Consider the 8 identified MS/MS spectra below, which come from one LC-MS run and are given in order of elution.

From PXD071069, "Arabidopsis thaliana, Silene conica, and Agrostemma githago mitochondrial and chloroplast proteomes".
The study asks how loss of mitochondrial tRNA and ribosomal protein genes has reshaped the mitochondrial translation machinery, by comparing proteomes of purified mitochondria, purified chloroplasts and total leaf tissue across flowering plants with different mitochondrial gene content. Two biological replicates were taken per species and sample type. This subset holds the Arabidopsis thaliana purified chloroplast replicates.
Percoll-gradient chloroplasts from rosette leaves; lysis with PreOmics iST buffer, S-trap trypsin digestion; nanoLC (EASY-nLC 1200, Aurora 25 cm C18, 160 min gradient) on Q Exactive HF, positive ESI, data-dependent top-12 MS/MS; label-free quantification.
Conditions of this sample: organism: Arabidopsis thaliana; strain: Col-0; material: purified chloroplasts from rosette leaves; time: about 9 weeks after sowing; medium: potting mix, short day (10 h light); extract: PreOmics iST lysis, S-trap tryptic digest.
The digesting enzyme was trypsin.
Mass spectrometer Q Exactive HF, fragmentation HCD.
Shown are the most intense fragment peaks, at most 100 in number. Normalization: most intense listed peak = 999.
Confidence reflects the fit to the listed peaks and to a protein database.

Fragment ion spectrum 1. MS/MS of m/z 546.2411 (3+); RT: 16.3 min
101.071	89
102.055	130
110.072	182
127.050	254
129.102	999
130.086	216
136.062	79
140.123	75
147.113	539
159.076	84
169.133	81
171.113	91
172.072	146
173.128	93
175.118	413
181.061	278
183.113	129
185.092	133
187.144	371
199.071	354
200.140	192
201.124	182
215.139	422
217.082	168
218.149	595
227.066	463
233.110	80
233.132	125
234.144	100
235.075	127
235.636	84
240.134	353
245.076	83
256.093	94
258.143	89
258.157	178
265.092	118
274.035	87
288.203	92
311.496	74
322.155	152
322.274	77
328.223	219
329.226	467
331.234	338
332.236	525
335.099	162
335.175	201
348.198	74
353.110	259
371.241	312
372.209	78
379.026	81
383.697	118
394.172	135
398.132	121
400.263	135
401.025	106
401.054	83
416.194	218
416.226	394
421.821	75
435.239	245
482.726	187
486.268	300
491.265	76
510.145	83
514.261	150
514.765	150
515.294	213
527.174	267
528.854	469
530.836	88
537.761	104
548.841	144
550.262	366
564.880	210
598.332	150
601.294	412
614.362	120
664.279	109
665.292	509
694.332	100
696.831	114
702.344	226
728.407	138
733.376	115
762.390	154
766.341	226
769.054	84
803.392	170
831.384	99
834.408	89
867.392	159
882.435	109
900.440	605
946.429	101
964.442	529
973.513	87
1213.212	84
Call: EDGNEKPTTDDLM[Oxidation]R, probability 0.99
PTMs: oxidation on M13
Molecular formula: C64H105N19O29S
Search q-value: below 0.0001
Fragment assignments: 900.44 (y8-CH4SO); 964.44 (y8); 665.29 (y5); 227.07 (b2-H2O); 175.12 (y1); 601.29 (y5-CH4SO); 550.26 (y4); 371.24 (y3-CH4SO); 486.27 (y4-CH4SO); 527.17 (b5-H2O); 435.24 (y3); 766.34 (y6); 702.34 (y6-CH4SO); 482.73 (y8^2+); 258.16 (y2-CH4SO); 803.39 (y7-CH4SO); 217.08 (a2); 867.39 (y7); 322.16 (y2); 102.06 (a1); 398.13 (b4-H2O); 696.83 (y12^2+); 537.76 (y9-H2O^2+); 946.43 (y8-H2O); 245.08 (b2)

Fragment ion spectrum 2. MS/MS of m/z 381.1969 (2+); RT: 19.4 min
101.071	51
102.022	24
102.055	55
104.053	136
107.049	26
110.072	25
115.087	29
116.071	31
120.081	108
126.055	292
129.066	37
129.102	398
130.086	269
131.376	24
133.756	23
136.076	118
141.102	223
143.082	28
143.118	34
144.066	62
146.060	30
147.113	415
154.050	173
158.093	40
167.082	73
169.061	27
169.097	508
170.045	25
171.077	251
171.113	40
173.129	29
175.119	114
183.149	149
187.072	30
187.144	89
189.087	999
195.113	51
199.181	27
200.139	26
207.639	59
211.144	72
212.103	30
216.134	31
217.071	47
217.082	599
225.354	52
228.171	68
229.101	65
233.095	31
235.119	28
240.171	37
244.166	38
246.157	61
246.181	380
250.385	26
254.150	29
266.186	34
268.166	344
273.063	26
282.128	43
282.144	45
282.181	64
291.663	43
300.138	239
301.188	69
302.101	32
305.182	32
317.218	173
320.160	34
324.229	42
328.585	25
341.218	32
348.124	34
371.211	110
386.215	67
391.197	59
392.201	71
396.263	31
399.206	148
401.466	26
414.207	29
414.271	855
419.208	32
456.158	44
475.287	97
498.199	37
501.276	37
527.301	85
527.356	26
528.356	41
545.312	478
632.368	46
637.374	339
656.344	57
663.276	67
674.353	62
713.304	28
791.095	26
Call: SEMPAVK, probability 0.99
PTMs: none
Molecular formula: C32H56N8O11S
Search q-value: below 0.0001
Fragment assignments: 189.09 (a2); 414.27 (y4); 217.08 (b2); 169.10 (PA internal); 545.31 (y5); 147.11 (y1); 129.10 (y1-H2O); 246.18 (y2); 268.17 (PAV internal); 130.09 (y1-NH3); 300.14 (MPA internal); 141.10 (PA-CO internal); 317.22 (y3); 399.21 (MPAV internal); 104.05 (M immonium); 228.17 (y2-H2O); 229.10 (MP internal); 674.35 (y6); 207.64 (y4^2+); 656.34 (y6-H2O); 102.06 (E immonium); 171.11 (AV internal); 498.20 (b5-H2O); 348.12 (b3); 143.12 (AV-CO internal); 396.26 (y4-H2O)

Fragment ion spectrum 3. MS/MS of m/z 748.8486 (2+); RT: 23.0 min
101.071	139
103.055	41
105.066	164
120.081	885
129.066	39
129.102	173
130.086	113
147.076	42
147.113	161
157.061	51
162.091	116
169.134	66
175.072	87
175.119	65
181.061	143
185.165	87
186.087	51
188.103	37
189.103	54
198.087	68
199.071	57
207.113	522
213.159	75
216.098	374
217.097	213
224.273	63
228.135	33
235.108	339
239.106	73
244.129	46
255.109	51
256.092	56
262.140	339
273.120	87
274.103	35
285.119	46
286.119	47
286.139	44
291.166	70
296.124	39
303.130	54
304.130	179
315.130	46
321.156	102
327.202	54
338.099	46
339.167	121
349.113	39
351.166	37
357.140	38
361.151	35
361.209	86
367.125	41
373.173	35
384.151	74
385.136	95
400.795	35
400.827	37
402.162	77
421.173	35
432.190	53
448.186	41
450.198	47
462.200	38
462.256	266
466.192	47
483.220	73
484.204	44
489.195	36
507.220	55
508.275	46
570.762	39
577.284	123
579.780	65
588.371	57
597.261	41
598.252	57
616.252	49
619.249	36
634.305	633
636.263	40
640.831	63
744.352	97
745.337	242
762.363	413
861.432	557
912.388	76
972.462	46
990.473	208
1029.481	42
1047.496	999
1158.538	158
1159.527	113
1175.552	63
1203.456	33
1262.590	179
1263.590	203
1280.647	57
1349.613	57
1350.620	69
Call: FSSQGEVQGDTVDK, probability 0.99
PTMs: none
Molecular formula: C62H97N17O26
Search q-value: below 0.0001
Fragment assignments: 1047.50 (y10); 120.08 (F immonium); 634.31 (y6); 861.43 (y8); 207.11 (a2); 762.36 (y7); 216.10 (SQ internal); 235.11 (b2); 262.14 (y2); 462.26 (y4); 745.34 (y7-NH3); 217.10 (b2-H2O); 990.47 (y9); 1263.59 (y12 isotope); 304.13 (b3-H2O); 1262.59 (y12); 129.10 (y1-H2O); 147.11 (y1); 1158.54 (y11-NH3); 101.07 (Q immonium); 577.28 (y5); 130.09 (y1-NH3); 744.35 (y7-H2O); 175.07 (SS internal); 273.12 (SQG internal); 361.21 (y3); 402.16 (SQGE internal); 1350.62 (y13 isotope); 198.09 (SQ-H2O internal); 1175.55 (y11); 1349.61 (y13); 256.09 (GDT-H2O internal); 507.22 (b5); 303.13 (SSQ internal); 432.19 (b4-H2O); 186.09 (QG internal); 255.11 (SQG-H2O internal); 157.06 (SS-H2O internal); 450.20 (b4); 972.46 (y9-H2O); 315.13 (QGE internal); 244.13 (y2-H2O); 285.12 (SSQ-H2O internal); 286.14 (GEV internal); 147.08 (SS-CO internal); 1029.48 (y10-H2O); 636.26 (b6); 188.10 (SQ-CO internal); 373.17 (y7-NH3^2+); 274.10 (GDT internal); 228.14 (VQ internal)

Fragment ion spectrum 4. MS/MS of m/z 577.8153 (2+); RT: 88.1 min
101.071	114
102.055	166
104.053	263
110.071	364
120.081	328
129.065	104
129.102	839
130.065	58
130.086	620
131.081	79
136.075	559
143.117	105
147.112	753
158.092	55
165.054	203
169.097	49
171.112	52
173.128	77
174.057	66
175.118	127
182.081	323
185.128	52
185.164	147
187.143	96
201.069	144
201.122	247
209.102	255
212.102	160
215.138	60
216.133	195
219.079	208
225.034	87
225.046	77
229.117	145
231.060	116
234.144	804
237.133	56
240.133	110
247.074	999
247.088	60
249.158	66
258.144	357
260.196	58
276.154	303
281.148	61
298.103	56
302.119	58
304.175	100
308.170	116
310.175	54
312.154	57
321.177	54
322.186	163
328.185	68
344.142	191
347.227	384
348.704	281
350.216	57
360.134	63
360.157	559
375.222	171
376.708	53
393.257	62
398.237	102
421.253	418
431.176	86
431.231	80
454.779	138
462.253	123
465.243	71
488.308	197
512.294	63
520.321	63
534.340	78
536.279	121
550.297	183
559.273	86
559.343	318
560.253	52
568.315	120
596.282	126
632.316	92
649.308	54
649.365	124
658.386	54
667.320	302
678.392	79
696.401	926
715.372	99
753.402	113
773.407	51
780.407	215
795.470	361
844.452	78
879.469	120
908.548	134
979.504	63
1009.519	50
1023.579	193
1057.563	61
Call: MDLVHALVEK, probability 0.99
PTMs: none
Molecular formula: C51H87N13O15S
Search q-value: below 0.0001
Fragment assignments: 247.07 (b2); 696.40 (y6); 129.10 (y1-H2O); 147.11 (y1); 130.09 (y1-NH3); 360.16 (b3); 421.25 (LVHA internal); 110.07 (H immonium); 795.47 (y7); 258.14 (y2-H2O); 559.34 (y5); 276.15 (y2); 667.32 (b6); 348.70 (y6^2+); 104.05 (M immonium); 209.10 (HA internal); 201.12 (DL-CO internal); 780.41 (b7); 219.08 (a2); 488.31 (y4); 1023.58 (y9); 375.22 (y3); 102.06 (E immonium); 322.19 (HAL internal); 229.12 (DL internal); 454.78 (y8^2+); 908.55 (y8); 596.28 (b5); 879.47 (b8); 308.17 (VHA internal); 398.24 (y7^2+); 431.23 (b8-H2O^2+); 678.39 (y6-H2O); 465.24 (DLVH internal); 328.19 (DLV internal); 512.29 (y9^2+); 350.22 (LVH internal); 237.13 (VH internal); 649.31 (b6-H2O); 185.13 (AL internal)

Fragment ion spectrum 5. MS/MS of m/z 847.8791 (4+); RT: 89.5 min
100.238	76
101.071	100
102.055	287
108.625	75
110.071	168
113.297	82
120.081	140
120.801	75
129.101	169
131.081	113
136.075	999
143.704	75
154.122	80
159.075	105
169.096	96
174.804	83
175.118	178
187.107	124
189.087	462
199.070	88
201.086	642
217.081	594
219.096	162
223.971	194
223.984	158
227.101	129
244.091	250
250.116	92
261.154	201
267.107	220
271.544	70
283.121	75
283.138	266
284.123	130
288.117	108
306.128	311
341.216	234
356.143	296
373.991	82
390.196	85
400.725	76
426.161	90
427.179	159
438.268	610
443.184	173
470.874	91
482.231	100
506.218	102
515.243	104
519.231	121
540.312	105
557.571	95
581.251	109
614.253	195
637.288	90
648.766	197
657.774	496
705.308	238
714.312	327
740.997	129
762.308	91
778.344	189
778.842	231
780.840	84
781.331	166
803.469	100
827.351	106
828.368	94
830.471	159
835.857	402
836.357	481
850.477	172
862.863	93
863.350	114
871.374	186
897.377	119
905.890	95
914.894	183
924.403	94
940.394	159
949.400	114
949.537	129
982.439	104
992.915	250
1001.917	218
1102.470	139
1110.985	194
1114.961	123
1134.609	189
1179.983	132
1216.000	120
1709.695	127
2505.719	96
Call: HESKPSDETSESLQDASSSPEEALNNVDVSEA, probability 0.90
PTMs: none
Molecular formula: C136H214N38O63
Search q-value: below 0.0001
Fragment assignments: 201.09 (y2-H2O); 657.77 (b12^2+); 836.36 (b15^2+ isotope); 835.86 (b15^2+); 714.31 (b13^2+); 306.13 (y3); 356.14 (PEE internal); 102.06 (E immonium); 992.92 (b19-H2O^2+); 705.31 (b13-H2O^2+); 778.84 (b14^2+ isotope); 267.11 (b2); 1001.92 (b19^2+); 648.77 (b12-H2O^2+); 614.25 (b11^2+); 778.34 (b14^2+); 871.37 (b16^2+); 914.89 (b17^2+); 443.18 (NNVD internal); 110.07 (H immonium); 781.33 (b7); 219.10 (y2); 427.18 (PEEA internal); 1114.96 (b21^2+); 519.23 (b14^3+); 949.40 (b18-H2O^2+); 581.25 (b16^3+); 288.12 (y3-H2O); 827.35 (b15-NH3^2+); 506.22 (b9^2+); 101.07 (Q immonium); 482.23 (b4); 557.57 (b15^3+); 905.89 (b17-H2O^2+); 862.86 (b16-NH3^2+)

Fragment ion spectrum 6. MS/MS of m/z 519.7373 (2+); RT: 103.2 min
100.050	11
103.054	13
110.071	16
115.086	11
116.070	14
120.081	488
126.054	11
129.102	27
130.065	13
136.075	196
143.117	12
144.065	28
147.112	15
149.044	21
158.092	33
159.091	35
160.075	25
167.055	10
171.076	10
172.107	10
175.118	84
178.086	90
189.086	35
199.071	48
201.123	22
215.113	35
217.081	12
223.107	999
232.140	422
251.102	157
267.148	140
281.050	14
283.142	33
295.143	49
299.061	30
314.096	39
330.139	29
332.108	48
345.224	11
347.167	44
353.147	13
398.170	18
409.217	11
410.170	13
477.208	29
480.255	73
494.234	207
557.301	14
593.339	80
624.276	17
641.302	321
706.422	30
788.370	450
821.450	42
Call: SYFFFDGR, probability 0.99
PTMs: none
Molecular formula: C51H63N11O13
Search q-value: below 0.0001
Fragment assignments: 223.11 (a2); 120.08 (F immonium); 788.37 (y6); 232.14 (y2); 641.30 (y5); 494.23 (y4); 136.08 (Y immonium); 251.10 (b2); 267.15 (FF-CO internal); 175.12 (y1); 295.14 (FF internal); 347.17 (y3); 215.11 (y2-NH3); 158.09 (y1-NH3); 330.14 (y3-NH3); 477.21 (y4-NH3); 398.17 (b3); 624.28 (y5-NH3); 410.17 (FFD internal)

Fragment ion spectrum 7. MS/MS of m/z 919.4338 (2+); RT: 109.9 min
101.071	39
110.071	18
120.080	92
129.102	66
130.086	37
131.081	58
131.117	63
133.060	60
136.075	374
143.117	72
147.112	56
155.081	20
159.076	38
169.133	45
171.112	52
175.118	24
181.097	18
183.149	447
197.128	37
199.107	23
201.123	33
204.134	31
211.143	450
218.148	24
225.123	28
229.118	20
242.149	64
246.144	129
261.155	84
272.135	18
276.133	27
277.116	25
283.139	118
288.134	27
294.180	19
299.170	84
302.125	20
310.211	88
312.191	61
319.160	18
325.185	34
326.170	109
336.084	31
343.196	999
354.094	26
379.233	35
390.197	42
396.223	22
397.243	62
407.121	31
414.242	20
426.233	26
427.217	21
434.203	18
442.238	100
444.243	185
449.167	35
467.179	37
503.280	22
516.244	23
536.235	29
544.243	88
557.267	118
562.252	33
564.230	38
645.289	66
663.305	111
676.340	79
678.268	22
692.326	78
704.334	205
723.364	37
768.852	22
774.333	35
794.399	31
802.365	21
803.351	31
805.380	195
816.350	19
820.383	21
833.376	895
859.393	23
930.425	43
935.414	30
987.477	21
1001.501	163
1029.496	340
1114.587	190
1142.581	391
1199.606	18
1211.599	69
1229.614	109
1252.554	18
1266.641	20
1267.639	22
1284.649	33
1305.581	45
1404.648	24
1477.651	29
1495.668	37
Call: ASFQVADALDQPFEDGK, probability 0.90
PTMs: none
Molecular formula: C81H120N20O29
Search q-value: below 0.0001
Fragment assignments: 120.08 (F immonium); 692.33 (y6); 129.10 (y1-H2O); 131.08 (a2); 147.11 (y1); 1305.58 (y12); 101.07 (Q immonium); 159.08 (b2); 130.09 (y1-NH3); 204.13 (y2); 803.35 (y7-NH3); 935.41 (y8); 288.13 (b3-H2O); 1404.65 (y13); 516.24 (b5-NH3); 802.37 (y7-H2O); 820.38 (y7); 434.20 (b4); 319.16 (y3)

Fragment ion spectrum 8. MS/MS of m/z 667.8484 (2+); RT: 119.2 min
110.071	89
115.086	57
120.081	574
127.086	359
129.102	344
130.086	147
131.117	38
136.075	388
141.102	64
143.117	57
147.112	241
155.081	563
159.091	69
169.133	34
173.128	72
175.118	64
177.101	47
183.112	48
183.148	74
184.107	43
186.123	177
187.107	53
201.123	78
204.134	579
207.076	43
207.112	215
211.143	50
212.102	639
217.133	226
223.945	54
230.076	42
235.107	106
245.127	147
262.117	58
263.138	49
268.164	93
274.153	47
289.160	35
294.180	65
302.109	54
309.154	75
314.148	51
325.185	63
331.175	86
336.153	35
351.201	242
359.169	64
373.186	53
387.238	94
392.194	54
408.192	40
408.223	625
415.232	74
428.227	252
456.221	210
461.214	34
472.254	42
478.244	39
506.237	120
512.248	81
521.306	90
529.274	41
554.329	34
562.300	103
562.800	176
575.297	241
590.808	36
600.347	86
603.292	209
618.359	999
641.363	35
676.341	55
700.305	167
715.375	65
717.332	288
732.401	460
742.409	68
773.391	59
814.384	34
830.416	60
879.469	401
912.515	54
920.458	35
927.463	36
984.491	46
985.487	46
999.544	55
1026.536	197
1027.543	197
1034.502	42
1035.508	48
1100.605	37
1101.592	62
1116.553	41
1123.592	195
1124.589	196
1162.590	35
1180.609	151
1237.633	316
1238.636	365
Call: YATSGITSFLFK, probability 0.90
PTMs: none
Molecular formula: C64H95N13O18
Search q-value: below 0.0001
Fragment assignments: 120.08 (F immonium); 136.08 (Y immonium); 129.10 (y1-H2O); 147.11 (y1); 207.11 (a2); 130.09 (y1-NH3); 235.11 (b2); 742.41 (y6); 294.18 (y2); 999.54 (y9); 912.52 (y8); 641.36 (y5); 336.15 (b3); 554.33 (y4)